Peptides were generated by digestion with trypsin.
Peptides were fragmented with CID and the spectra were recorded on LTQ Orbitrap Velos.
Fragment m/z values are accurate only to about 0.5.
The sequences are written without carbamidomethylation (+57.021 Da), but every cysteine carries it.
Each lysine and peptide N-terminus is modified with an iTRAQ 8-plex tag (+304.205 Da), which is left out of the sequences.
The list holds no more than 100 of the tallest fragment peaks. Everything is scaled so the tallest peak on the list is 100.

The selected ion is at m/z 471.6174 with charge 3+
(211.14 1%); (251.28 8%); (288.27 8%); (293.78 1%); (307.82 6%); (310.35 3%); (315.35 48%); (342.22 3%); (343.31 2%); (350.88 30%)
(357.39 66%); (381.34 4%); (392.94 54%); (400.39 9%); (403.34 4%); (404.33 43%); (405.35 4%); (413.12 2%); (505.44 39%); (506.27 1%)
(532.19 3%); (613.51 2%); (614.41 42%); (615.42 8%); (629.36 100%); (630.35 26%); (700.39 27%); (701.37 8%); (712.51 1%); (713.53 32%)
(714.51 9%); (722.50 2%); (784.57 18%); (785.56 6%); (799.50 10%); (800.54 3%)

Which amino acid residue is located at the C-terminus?
That is arginine (R).

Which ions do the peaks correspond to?
| m/z | ion |
|---|---|
| 288.27 | y2 |
| 403.34 | y3 |
| 532.19 | y4 |
| 629.36 | y5 |
| 315.35 | y5++ |
| 700.39 | y6 |
| 350.88 | y6++ |
| 799.50 | y7 |
| 400.39 | y7++ |
| 505.44 | y9++ |
| 404.33 | b1 |
| 614.41 | b3 |
| 713.53 | b4 |
| 357.39 | b4++ |
| 784.57 | b5 |
| 392.94 | b5++ |
| 405.35 | b1 M+1 |
| 615.42 | b3 M+1 |
| 630.35 | y5 M+1 |
| 701.37 | y6 M+1 |
| 714.51 | b4 M+1 |
| 785.56 | b5 M+1 |
| 800.54 | y7 M+1 |

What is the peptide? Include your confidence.
VPLVAPEDLR
Reliability: confident, 99%

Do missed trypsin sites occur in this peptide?
None were missed.

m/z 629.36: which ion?
Peak at m/z 629.36, assigned y5: the last 5 residues (PEDLR), charge 1+.

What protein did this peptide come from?
Protein arginine N-methyltransferase 5 (Prmt5, A6KGU5, Rattus norvegicus), residues 155 to 164 (not unique: other genes encoding it, 1).